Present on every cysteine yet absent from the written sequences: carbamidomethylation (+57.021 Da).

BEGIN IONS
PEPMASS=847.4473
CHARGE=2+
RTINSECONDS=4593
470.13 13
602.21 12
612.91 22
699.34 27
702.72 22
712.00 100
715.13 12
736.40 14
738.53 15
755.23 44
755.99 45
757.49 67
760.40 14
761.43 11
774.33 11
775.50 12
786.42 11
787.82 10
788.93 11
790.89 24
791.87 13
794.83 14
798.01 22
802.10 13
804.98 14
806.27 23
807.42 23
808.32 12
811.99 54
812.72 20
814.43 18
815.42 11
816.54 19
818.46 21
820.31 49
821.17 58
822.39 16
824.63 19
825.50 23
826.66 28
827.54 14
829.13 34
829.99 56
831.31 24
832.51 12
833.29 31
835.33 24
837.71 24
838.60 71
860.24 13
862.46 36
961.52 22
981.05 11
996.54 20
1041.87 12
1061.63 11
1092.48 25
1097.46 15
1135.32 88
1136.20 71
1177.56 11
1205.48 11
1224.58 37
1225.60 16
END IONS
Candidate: (ac)-AASPTPGGGLGAILAAGDR (0.99)
PTMs: acetylation on the N-terminus
Elemental formula: C72H120N22O25
Monoisotopic mass: 1692.8795 Da
Precursor error: +0.3 ppm
Cleavages seen: 7 of 18
Neutral mass: 1692.880 Da
Order not fixed by the main ion series: A2-S3, P4-T5, P6-G9, L10-G11, A12-I13, A15-R19
Identified fragments: 602.21 [y6] | 786.42 [y8] | 1224.58 [y14] | 612.91 [y14++] | 712.00 [y16++] | 790.89 [y18++] | 470.13 [b5] | 738.53 [b9] | 1092.48 [b13] | 1205.48 [b14] | 825.50 [y9-H2O] | 996.54 [y11-NH3] | 961.52 [b12-H2O] | 838.60 [parent-H2O++] | 1225.60 [y14 iso1]

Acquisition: The enzyme used for digestion was trypsin. Fragmentation method: CID. The fragment scans are low resolution (about ±0.5 m/z).